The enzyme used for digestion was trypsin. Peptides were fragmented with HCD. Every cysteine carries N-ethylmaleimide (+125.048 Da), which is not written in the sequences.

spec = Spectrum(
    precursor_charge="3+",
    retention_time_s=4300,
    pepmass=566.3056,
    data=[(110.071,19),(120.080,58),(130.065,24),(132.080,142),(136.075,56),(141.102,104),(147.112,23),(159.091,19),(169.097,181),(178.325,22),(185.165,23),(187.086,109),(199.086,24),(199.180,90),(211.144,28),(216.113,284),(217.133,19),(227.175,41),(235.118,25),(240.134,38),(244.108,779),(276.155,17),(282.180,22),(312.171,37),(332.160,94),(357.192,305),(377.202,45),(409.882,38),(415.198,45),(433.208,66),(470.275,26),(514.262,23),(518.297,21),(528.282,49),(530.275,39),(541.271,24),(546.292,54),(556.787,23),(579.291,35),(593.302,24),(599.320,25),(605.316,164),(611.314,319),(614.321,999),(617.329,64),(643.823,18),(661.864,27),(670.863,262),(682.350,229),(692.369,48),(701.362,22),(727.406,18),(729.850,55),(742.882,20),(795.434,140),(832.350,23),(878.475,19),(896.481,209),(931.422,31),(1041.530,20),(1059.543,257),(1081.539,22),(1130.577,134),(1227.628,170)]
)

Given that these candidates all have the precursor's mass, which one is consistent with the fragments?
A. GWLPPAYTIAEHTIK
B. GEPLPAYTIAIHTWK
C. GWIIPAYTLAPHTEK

Best fit: C

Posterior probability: 99%
What each peak is:
110.071,imm. H
136.075,imm. Y
141.102,int(PA-CO)
147.112,y1
159.091,imm. W
169.097,int(PA)
199.180,int(II-CO)
211.144,int(IP)
216.113,a2
227.175,int(II)
235.118,int(PH)
244.108,b2
276.155,y2
282.180,int(IPA)
332.160,int(PAY)
357.192,b3
377.202,y3
433.208,int(PAYT)
470.275,b4
514.262,y4
530.275,y9++
546.292,int(PAYTL)
556.787,y10-H2O++
593.302,y5-H2O
605.316,y11-H2O++
611.314,y5
614.321,y11++
617.329,int(PAYTLA)
661.864,y12-H2O++
670.863,y12++
682.350,y6
727.406,y13++
795.434,y7
878.475,y8-H2O
896.481,y8
1041.530,y9-H2O
1059.543,y9
1130.577,y10
1227.628,y11